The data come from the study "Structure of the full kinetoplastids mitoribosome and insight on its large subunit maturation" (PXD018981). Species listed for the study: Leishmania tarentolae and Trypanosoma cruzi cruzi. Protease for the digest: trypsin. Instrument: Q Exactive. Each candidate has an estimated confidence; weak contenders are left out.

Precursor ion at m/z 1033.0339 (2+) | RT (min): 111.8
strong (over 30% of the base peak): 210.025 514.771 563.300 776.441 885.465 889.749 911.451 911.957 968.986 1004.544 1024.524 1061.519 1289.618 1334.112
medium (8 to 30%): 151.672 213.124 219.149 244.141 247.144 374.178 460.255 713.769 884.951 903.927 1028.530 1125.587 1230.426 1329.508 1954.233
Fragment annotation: y7 (776.441), y9 +ID (1004.544), b2 +SR (244.141), b8 (1061.519), b10 +ID (1289.618), b15 2+ (911.451), b3-NH3 (374.178), precursor-NH3 2+ (1024.524), b15 2+ 13C (911.957)
Top candidate: SRFLWQQDIDTAGFRPK
Certainty: 0.90
PTMs: none; Elemental formula: C94H141N27O26; Monoisotopic mass: 2064.0541 Da; Share of listed intensity explained: 45%; Order taken from the database: S1-R2, F3-D8, I9-D10, T11-R15, P16-K17